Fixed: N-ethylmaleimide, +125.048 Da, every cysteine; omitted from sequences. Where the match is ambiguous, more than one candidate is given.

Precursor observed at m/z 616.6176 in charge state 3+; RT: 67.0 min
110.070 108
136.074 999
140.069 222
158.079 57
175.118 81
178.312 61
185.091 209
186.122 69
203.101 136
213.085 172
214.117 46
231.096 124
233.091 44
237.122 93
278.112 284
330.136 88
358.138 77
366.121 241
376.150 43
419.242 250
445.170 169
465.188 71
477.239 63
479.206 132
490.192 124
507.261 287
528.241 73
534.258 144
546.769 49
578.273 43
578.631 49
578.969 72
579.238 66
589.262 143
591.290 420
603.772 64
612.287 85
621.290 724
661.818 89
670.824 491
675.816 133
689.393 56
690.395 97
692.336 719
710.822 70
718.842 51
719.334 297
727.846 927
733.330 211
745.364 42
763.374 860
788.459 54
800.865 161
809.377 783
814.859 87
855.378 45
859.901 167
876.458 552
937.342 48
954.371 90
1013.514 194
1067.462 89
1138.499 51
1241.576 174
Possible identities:
- ETYNVCHLATGDMLR (confidence 0.99)
Modified residues: only the fixed ones
Elemental formula: C78H122N22O26S2
Monoisotopic mass: 1846.8342 Da
Cleavages seen: 12 of 14
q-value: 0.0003
Peak assignments: 175.118 is y(1), 419.242 is y(3), 591.290 is y(5), 692.336 is y(6), 763.374 is y(7), 876.458 is y(8), 1013.514 is y(9), 507.261 is y(9)++, 1241.576 is y(10), 621.290 is y(10)++, 670.824 is y(11)++, 727.846 is y(12)++, 809.377 is y(13)++, 859.901 is y(14)++, 231.096 is b(2), 745.364 is y(7)-H2O, 612.287 is y(10)-H2O++, 661.818 is y(11)-H2O++, 718.842 is y(12)-H2O++, 719.334 is y(12)-NH3++, 800.865 is y(13)-NH3++, 213.085 is b(2)-H2O, 376.150 is b(3)-H2O, 490.192 is b(4)-H2O, 589.262 is b(5)-H2O, 954.371 is b(7)-H2O, 1067.462 is b(8)-H2O, 1138.499 is b(9)-H2O, 203.101 is a(2), 186.122 is internal NV-CO, 214.117 is internal NV, 278.112 is internal YN, 366.121 is internal CH, 465.188 is internal VCH, 479.206 is internal CHL, 578.273 is internal VCHL, 110.070 is Imm-H, 136.074 is Imm-Y

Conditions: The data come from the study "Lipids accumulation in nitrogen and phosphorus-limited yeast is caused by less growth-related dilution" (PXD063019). The study's record names Yarrowia lipolytica and Rhodotorula toruloides. The protein sample was treated with trypsin for digestion. Which fragmentation method? HCD.